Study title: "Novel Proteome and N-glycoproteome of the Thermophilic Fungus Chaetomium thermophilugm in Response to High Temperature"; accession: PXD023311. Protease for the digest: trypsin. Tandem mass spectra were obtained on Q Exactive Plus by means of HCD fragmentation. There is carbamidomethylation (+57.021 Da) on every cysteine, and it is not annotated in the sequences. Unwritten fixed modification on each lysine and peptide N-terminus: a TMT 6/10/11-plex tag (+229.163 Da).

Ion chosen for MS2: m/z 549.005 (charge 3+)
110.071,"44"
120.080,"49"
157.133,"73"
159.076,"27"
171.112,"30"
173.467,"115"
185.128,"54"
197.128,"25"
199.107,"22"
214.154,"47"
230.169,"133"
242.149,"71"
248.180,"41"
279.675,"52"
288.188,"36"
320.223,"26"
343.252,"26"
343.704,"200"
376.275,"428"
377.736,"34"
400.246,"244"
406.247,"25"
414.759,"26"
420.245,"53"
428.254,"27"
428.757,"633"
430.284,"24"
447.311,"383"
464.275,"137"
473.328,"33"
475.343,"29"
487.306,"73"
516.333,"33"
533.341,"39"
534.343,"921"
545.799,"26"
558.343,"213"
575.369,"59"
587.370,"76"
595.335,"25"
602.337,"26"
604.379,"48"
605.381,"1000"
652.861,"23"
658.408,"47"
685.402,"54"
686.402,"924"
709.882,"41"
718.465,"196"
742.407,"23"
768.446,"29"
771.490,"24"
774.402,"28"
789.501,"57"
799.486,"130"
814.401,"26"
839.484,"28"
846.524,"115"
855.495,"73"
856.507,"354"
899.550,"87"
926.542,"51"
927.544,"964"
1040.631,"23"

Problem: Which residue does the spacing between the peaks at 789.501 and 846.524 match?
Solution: The residue mass of glycine (G) is 57.021, which matches the gap of 57.023.

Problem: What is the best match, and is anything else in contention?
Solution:
* LSGAQLGAIASAK - confident, 99%

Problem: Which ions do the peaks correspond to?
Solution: 605.381 y4, 927.544 b8, 686.402 b5, 534.343 y3, 376.275 y1, 447.311 y2, 856.507 b7, 558.343 b4, 718.465 y5, 230.169 whole tag, 799.486 b6, 846.524 y7, 899.550 a8, 587.370 y4-H2O, 487.306 b3, 157.133 int. AI-CO, 242.149 int. QL, 789.501 y6, 185.128 int. AI, 658.408 a5, 214.154 int. QL-CO, 516.333 y3-H2O, 171.112 int. LG, 839.484 b7-NH3, 159.076 int. AS, 414.759 y7-H2O^2, 343.252 b1, 430.284 b2, 771.490 y6-H2O, 1040.631 b9

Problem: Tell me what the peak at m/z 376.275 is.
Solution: The peak at m/z 376.275 is y1: the last residue (K), charge 1+.

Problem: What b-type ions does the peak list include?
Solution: b1, b2, b3, b4, b5, b6, b7, b8 and b9.

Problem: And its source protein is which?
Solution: Trafficking protein particle complex subunit 11 domain-containing protein (CTHT_0042850, G0SAM9, Chaetomium thermophilum), residues 902 to 914.